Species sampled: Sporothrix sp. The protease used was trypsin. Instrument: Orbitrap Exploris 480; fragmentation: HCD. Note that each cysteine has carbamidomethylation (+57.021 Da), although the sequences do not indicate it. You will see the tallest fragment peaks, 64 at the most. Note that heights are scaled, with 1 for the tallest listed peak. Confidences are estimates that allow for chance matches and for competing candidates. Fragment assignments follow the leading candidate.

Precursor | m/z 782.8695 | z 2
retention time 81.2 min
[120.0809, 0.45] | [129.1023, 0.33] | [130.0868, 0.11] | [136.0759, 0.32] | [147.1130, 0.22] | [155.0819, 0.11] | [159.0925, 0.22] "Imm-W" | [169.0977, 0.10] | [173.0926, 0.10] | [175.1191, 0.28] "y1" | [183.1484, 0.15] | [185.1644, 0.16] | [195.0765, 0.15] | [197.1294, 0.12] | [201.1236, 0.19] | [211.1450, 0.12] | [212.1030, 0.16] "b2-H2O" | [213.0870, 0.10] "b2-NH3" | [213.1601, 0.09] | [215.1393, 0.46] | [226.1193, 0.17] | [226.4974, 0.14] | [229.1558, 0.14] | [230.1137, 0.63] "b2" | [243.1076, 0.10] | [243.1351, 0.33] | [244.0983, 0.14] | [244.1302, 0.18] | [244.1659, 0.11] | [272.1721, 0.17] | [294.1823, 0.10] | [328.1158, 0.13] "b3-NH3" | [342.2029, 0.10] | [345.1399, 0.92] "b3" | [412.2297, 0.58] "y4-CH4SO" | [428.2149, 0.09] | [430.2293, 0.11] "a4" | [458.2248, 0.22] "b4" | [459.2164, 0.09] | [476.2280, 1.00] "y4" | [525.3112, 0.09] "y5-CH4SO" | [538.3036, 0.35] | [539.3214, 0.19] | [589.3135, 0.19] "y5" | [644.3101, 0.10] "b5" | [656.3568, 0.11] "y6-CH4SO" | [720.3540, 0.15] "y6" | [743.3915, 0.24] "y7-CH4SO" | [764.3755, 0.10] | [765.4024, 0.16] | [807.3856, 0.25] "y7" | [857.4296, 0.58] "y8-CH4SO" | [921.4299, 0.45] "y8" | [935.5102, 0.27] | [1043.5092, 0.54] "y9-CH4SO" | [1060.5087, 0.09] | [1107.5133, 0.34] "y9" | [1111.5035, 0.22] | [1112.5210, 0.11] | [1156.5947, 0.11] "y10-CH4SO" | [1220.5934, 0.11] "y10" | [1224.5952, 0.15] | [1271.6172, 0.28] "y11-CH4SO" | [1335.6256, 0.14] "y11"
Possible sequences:
1) TQDLWNSMIPM(ox)GR, confident
Chemical formula: C66H105N19O21S2; Error: +4.5 ppm; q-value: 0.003; Protein match: L-xylulose reductase (LXR1, A0ABP0DFE1); Neutral mass: 1563.724 Da; Residues the ladder does not order: T1-Q2, P10-G12